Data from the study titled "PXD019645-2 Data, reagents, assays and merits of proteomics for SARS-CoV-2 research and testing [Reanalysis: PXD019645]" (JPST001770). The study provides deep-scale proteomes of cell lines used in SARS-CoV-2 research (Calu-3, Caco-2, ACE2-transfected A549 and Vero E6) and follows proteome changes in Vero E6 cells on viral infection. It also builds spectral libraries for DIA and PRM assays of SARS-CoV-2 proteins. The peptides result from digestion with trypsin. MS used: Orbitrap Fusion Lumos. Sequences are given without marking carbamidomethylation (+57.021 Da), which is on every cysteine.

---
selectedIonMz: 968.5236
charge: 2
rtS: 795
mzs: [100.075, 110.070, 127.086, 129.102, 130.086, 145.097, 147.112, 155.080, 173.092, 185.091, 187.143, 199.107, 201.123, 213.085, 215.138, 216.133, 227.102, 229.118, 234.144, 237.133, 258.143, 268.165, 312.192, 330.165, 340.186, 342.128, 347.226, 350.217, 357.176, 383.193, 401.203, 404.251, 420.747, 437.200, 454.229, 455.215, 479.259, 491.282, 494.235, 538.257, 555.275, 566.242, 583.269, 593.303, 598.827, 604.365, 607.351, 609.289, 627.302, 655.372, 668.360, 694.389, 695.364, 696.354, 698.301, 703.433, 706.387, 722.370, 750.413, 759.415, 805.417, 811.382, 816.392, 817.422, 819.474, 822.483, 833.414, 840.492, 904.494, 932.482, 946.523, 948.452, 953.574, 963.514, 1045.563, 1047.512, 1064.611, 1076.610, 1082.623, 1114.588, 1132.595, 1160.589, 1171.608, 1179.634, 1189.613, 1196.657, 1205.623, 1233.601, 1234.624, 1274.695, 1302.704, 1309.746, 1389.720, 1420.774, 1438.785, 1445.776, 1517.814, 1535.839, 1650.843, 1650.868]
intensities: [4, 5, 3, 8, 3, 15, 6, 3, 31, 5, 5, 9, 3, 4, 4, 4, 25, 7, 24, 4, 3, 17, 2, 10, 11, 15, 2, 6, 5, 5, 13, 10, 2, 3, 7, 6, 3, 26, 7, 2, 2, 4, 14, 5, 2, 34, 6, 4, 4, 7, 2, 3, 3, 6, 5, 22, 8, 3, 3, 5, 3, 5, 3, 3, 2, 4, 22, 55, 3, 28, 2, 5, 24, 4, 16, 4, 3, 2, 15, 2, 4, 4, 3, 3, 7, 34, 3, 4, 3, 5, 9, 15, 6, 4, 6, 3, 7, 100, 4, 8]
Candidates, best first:
1. ATIDPELNEIHVLSGLSK	0.99
Modifications: none
Chemical formula: C85H142N22O29
Theoretical neutral mass: 1935.0313 Da
Matched intensity: 77%
Cleavages seen: 16 of 17
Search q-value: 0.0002
Precursor neutral mass: 1935.033 Da
Residues the ladder does not order: A1-T2
Matched peaks: 110.070 is imm(H), 129.102 is y1-H2O+, 130.086 is y1-NH3+, 145.097 is a2+, 147.112 is y1+, 155.080 is b2-H2O+, 173.092 is b2+, 185.091 is int DP-CO, 187.143 is int TI-CO, 199.107 is int PE-CO, 201.123 is int LS, 213.085 is int DP, 215.138 is int TI, 216.133 is y2-H2O+, 227.102 is int PE, 229.118 is int ID, 234.144 is y2+, 237.133 is int HV, 258.143 is int LSG, 268.165 is b3-H2O+, 330.165 is int TID, 340.186 is int PEL, 342.128 is int DPE, 347.226 is y3+, 350.217 is int IHV, 357.176 is int ELN, 383.193 is b4-H2O+, 401.203 is b4+, 404.251 is y4+, 454.229 is int PELN, 455.215 is int IDPE, 479.259 is int EIHV, 491.282 is y5+, 494.235 is int NEIH, 583.269 is int PELNE, 598.827 is y11++, 604.365 is y6+, 609.289 is b6-H2O+, 627.302 is b6+, 655.372 is y12++, 696.354 is int PELNEI, 703.433 is y7+, 722.370 is b7-H2O+, 759.415 is y14-H2O++, 817.422 is y15-NH3++, 822.483 is y8-H2O+, 840.492 is y8+, 953.574 is y9+, 1064.611 is y10-H2O+, 1082.623 is y10+, 1179.634 is y11-NH3+, 1196.657 is y11+, 1233.601 is b11+, 1309.746 is y12+, 1420.774 is y13-H2O+, 1438.785 is y13+, 1445.776 is b13+, 1517.814 is y14-H2O+, 1535.839 is y14+, 1650.868 is y15+